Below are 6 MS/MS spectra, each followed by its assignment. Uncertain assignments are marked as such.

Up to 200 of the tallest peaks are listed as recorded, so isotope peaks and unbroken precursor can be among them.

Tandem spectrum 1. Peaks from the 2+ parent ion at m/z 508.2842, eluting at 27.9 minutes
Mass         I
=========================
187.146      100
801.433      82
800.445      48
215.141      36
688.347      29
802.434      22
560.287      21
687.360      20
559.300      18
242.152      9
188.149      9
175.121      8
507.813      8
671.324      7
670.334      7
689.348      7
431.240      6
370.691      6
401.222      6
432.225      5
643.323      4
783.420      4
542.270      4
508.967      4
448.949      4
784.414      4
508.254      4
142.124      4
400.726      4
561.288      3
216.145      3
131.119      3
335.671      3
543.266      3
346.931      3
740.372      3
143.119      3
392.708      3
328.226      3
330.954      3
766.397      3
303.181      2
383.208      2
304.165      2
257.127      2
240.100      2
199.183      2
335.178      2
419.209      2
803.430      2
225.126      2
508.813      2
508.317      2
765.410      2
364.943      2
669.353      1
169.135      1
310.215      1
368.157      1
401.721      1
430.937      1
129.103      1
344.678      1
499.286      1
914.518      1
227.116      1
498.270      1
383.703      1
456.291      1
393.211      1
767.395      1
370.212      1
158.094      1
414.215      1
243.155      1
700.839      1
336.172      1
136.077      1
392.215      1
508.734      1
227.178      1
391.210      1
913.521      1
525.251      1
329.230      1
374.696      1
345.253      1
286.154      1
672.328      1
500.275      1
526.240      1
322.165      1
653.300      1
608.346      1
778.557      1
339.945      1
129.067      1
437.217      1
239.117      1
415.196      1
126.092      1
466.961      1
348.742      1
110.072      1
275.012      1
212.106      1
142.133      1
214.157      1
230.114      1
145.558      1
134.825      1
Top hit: TILQQQ(deam)QR
Est. probability: 30%
Runners-up: TILQQQQ(deam)R, 25%; TILQQ(deam)QQR, 20%; TILQ(deam)QQQR, 20%
These differ only in where the modification sits.
Protein match: Forkhead box protein D4 (FOXD4, Q12950) | Taxon: Homo sapiens | Precursor neutral mass: 1014.554 Da
Fragment annotation (top candidate): 158.094 -> y1-NH3, 175.121 -> y1, 187.146 -> a2, 188.149 -> a2 isotope, 199.183 -> int. IL-CO, 214.157 -> int. LQ-CO, 215.141 -> b2, 216.145 -> b2 isotope, 227.178 -> int. IL, 242.152 -> int. LQ, 243.155 -> int. LQ isotope, 257.127 -> int. QQ, 286.154 -> y2-NH3, 303.181 -> y2, 310.215 -> b3-H2O, 328.226 -> b3, 329.230 -> b3 isotope, 344.678 -> y5^2, 370.212 -> int. LQQ, 392.708 -> y6-NH3^2, 393.211 -> y6-NH3^2 isotope, 401.222 -> y6^2, 401.721 -> y6^2 isotope, 414.215 -> y3-H2O, 415.196 -> y3-NH3, 432.225 -> y3, 456.291 -> b4, 499.286 -> precursor-H2O^2, 543.266 -> y4-NH3, 560.287 -> y4, 561.288 -> y4 isotope, 671.324 -> y5-NH3, 672.328 -> y5-NH3 isotope, 688.347 -> y5, 689.348 -> y5 isotope, 801.433 -> y6, 802.434 -> y6 isotope, 803.430 -> y6 2nd isotope, 914.518 -> y7

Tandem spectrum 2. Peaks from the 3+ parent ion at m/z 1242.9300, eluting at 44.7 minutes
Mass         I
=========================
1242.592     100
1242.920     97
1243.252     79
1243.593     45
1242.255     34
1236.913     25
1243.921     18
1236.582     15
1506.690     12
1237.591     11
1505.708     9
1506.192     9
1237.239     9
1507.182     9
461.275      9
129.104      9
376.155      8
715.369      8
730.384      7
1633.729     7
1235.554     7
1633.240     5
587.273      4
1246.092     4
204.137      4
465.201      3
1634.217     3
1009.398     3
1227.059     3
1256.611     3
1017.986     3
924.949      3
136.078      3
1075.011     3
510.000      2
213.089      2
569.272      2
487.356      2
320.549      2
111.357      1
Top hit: MLTDKEREMAEIRDQM(ox)QQQLNDYEQLLDVK
Est. probability: 25%
Runners-up: M(ox)LTDKEREMAEIRDQMQQQLNDYEQLLDVK, 20%; MLTDKEREM(ox)AEIRDQMQQQLNDYEQLLDVK, 15%
These differ only in where the modification sits.
Precursor neutral mass: 3725.768 Da
Fragment annotation (top candidate): 129.104 -> y1-H2O, 136.078 -> immonium Y, 730.384 -> y12-H2O^2, 1246.092 -> b20^2

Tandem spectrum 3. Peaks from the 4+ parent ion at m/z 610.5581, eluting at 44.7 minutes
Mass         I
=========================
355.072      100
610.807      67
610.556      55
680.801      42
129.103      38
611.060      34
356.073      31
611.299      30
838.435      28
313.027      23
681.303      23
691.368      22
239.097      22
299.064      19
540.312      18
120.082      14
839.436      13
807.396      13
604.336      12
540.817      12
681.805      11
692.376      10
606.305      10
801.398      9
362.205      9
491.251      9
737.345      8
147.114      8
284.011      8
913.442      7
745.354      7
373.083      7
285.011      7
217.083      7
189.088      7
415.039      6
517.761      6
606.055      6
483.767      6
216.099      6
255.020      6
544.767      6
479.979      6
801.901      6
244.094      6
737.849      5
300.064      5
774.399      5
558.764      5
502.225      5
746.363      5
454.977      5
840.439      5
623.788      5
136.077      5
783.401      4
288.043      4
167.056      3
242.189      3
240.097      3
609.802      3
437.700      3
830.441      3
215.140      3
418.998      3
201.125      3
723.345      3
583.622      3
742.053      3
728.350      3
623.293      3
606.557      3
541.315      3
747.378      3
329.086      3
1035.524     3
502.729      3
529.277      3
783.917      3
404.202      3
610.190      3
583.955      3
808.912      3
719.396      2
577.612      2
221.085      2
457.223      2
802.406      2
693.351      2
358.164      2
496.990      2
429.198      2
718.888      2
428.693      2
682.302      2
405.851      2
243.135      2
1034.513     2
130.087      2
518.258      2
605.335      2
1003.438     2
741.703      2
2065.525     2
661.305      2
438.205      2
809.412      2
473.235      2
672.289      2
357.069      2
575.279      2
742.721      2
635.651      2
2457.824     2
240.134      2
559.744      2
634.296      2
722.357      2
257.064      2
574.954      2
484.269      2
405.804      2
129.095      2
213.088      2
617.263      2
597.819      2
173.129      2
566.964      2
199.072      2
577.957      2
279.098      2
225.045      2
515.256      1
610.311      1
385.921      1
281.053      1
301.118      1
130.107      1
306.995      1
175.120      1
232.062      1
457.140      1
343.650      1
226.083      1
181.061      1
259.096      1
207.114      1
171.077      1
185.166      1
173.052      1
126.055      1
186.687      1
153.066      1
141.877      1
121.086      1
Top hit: SEERDKEELEDLKFSLESQK
Est. probability: 99%
Runners-up: nothing close
Protein match: A-kinase anchor protein 9 (AKAP9, Q99996) | Taxon: Homo sapiens | Precursor neutral mass: 2438.203 Da
Fragment annotation: 120.082 -> immonium F, 121.086 -> immonium F isotope, 129.103 -> y1-H2O, 130.087 -> y1-NH3, 130.107 -> y1-H2O isotope, 147.114 -> y1, 173.129 -> int. SL-CO, 189.088 -> a2, 199.072 -> b2-H2O, 201.125 -> int. SL, 215.140 -> int. EL-CO, 216.099 -> int. SQ, 217.083 -> b2, 242.189 -> int. LK, 243.135 -> int. EL, 358.164 -> int. LED, 362.205 -> y3, 428.693 -> b7-H2O^2, 429.198 -> b7-H2O^2 isotope, 437.700 -> b7^2, 438.205 -> b7^2 isotope, 473.235 -> y4-H2O, 483.767 -> y8^2, 484.269 -> y8^2 isotope, 491.251 -> y4, 502.225 -> b4, 529.277 -> int. ERDK, 540.312 -> y9^2, 540.817 -> y9^2 isotope, 541.315 -> y9^2 2nd isotope, 558.764 -> b9^2, 583.622 -> b14^3, 583.955 -> b14^3 isotope, 597.819 -> y10^2, 604.336 -> y5, 605.335 -> y5 isotope, 606.055 -> precursor-H2O^4, 606.305 -> precursor-NH3^4, 606.557 -> precursor-NH3^4 isotope, 610.556 -> precursor^4, 610.807 -> precursor^4 isotope, 611.060 -> precursor^4 2nd isotope, 617.263 -> b5, 623.293 -> b10^2, 672.289 -> b11-NH3^2, 680.801 -> b11^2, 681.303 -> b11^2 isotope, 681.805 -> b11^2 2nd isotope, 682.302 -> b11^2 3rd isotope, 691.368 -> y6, 692.376 -> y6 isotope, 693.351 -> b17^3, 718.888 -> y12^2, 719.396 -> y12^2 isotope, 722.357 -> b18^3, 728.350 -> b12-H2O^2, 737.345 -> b12^2, 737.849 -> b12^2 isotope, 741.703 -> y18^3, 745.354 -> b6, 746.363 -> b6 isotope, 774.399 -> y13-H2O^2, 783.401 -> y13^2, 801.398 -> b13^2, 801.901 -> b13^2 isotope, 802.406 -> b13^2 2nd isotope, 838.435 -> y7, 839.436 -> y7 isotope, 840.439 -> y7 2nd isotope, 1003.438 -> b8

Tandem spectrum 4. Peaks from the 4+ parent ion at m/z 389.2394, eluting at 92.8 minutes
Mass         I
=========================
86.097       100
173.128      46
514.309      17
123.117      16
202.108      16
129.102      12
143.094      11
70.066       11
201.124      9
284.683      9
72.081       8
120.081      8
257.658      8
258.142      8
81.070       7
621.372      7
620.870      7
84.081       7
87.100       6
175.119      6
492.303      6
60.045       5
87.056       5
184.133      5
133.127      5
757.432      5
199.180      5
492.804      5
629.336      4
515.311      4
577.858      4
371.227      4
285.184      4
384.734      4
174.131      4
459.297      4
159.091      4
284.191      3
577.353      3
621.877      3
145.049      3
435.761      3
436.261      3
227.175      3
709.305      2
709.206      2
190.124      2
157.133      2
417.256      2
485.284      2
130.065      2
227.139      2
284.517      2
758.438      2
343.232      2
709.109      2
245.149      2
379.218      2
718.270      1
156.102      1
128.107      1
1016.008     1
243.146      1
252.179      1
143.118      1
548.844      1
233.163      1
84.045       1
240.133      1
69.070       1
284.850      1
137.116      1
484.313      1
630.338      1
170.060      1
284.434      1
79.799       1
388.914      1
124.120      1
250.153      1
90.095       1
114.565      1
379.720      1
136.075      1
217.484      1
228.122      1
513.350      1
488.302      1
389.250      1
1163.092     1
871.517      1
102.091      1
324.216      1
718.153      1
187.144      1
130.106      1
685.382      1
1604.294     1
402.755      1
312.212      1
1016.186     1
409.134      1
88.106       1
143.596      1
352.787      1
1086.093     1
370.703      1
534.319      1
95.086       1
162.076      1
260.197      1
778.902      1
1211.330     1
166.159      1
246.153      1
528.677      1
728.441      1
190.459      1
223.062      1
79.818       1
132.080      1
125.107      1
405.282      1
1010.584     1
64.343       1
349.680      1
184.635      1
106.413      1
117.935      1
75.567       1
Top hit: SLLSGLLIKDPNKR
Est. probability: 99%
Runners-up: nothing close
Protein match: RAC-gamma serine/threonine-protein kinase (AKT3, Q9Y243) | Taxon: Homo sapiens | Precursor neutral mass: 1552.928 Da
Fragment annotation: 60.045 -> a1, 70.066 -> immonium P, 84.081 -> immonium K-NH3, 86.097 -> immonium L/I, 87.056 -> immonium N, 87.100 -> immonium L/I isotope, 173.128 -> a2, 174.131 -> a2 isotope, 175.119 -> y1, 199.180 -> int. LL-CO, 201.124 -> b2, 227.175 -> int. LL, 240.133 -> int. LSG-H2O, 243.146 -> int. NK, 257.658 -> y4^2, 258.142 -> int. LSG, 370.703 -> y6-NH3^2, 371.227 -> int. LLSG, 379.218 -> y6^2, 379.720 -> y6^2 isotope, 384.734 -> precursor-H2O^4, 417.256 -> y3, 435.761 -> y7^2, 436.261 -> y7^2 isotope, 492.303 -> y8^2, 492.804 -> y8^2 isotope, 514.309 -> y4, 515.311 -> y4 isotope, 548.844 -> y9^2, 577.353 -> y10^2, 577.858 -> y10^2 isotope, 620.870 -> y11^2, 621.372 -> y11^2 isotope, 621.877 -> y11^2 2nd isotope, 629.336 -> y5, 630.338 -> y5 isotope, 757.432 -> y6, 758.438 -> y6 isotope

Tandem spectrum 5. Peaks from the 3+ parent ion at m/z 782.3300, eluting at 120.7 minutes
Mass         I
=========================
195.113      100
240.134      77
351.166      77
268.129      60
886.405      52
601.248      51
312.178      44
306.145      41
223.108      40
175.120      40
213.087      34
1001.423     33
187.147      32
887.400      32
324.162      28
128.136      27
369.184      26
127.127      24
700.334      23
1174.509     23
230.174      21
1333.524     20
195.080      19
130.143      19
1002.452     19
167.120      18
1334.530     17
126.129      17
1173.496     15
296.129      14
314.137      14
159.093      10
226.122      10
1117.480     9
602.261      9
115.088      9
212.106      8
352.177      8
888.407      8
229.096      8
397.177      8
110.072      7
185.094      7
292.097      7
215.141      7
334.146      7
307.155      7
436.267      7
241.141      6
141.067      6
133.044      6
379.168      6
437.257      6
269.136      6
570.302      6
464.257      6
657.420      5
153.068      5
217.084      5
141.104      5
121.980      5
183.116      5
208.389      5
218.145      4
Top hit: (ac)-EVTINPDTTC(cam)GNDWVC(cam)EHR
Est. probability: 90%
Runners-up: nothing close
Precursor neutral mass: 2343.968 Da
Fragment annotation: 110.072 -> immonium H, 133.044 -> immonium C(cam), 159.093 -> immonium W, 175.120 -> y1, 212.106 -> y3-H2O^2, 312.178 -> y2, 601.248 -> y4, 886.405 -> y6, 1001.423 -> y7, 1173.496 -> b10

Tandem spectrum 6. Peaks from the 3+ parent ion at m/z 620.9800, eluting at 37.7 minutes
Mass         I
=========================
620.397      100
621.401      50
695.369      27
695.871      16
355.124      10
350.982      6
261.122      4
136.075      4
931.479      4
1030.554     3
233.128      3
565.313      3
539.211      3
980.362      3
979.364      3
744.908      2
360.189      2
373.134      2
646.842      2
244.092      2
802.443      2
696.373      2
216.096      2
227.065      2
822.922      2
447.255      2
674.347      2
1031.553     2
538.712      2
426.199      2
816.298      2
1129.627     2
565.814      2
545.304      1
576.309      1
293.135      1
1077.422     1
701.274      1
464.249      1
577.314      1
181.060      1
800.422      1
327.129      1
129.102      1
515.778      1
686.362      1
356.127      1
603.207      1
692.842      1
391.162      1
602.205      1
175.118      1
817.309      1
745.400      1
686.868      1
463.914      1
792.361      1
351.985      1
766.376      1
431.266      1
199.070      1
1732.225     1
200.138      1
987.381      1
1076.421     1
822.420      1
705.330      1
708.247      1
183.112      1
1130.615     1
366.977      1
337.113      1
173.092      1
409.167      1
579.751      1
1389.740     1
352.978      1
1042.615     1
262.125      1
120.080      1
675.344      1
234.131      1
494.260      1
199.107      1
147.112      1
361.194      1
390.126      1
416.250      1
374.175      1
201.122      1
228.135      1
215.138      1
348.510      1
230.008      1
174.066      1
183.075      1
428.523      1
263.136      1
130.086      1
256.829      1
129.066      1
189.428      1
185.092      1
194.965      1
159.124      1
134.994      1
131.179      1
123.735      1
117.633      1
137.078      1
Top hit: EDQVPYVVEKEEQLR
Est. probability: 99%
Runners-up: nothing close
Protein match: E3 ubiquitin-protein ligase DZIP3 (DZIP3, Q86Y13) | Taxon: Homo sapiens | Precursor neutral mass: 1859.918 Da
Fragment annotation: 136.075 -> immonium Y, 137.078 -> immonium Y isotope, 175.118 -> y1, 200.138 -> int. QV-CO, 216.096 -> int. DQ-CO, 227.065 -> b2-H2O, 228.135 -> int. QV, 233.128 -> int. PY-CO, 234.131 -> int. PY-CO isotope, 244.092 -> int. DQ, 261.122 -> int. PY, 262.125 -> int. PY isotope, 355.124 -> b3-H2O, 356.127 -> b3-H2O isotope, 360.189 -> int. VPY, 361.194 -> int. VPY isotope, 373.134 -> b3, 515.778 -> y8^2, 545.304 -> y4, 565.313 -> y9^2, 565.814 -> y9^2 isotope, 646.842 -> y10^2, 674.347 -> y5, 675.344 -> y5 isotope, 686.362 -> y11-H2O^2, 686.868 -> y11-H2O^2 isotope, 695.369 -> y11^2, 695.871 -> y11^2 isotope, 696.373 -> y11^2 2nd isotope, 744.908 -> y12^2, 800.422 -> y13-NH3^2, 802.443 -> y6, 931.479 -> y7, 1030.554 -> y8, 1031.553 -> y8 isotope, 1129.627 -> y9, 1389.740 -> y11

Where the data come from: The material is from Homo sapiens. Protease for the digest: trypsin. For these spectra the fragmentation method was HCD.